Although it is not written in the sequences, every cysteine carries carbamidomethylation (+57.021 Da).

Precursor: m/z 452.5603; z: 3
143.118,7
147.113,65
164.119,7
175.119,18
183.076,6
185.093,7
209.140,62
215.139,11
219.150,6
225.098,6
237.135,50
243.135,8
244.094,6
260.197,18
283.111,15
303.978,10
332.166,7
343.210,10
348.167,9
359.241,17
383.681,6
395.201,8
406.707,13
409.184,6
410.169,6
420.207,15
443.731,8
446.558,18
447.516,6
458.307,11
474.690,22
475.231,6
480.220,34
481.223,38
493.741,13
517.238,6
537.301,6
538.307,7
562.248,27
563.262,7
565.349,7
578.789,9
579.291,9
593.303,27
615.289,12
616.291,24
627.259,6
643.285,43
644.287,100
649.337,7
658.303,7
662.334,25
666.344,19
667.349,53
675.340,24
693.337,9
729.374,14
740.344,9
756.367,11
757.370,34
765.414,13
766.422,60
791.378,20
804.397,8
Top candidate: QAGLSSHLSGNER (0.90)
Elemental formula: C54H90N20O21
Calculated mass: 1354.6589 Da
Bond coverage: 7 of 12
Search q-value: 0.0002
Source protein: Transforming growth factor-beta-induced protein ig-h3 (TGFBI, P55906)
Location: 397-409
Species: Bos taurus
Neutral mass: 1354.659 Da
Peaks accounted for: y5 at 562.248, y6 at 675.340, y1 at 175.119, p-18^3+ at 446.558, y9^2+ at 493.741, y7^2+ at 406.707, y11^2+ iso1 at 579.291, y11^2+ at 578.789, b7-18^2+ at 332.166, y6-17 at 658.303, y4 at 475.231, b2-17 at 183.076

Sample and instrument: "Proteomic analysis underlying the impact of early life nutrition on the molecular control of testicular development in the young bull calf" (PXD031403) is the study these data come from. Origin (species): Bos taurus. Experimental condition: material: testes parenchyma. Proteins were digested with trypsin. Run on Q Exactive, fragmented with HCD.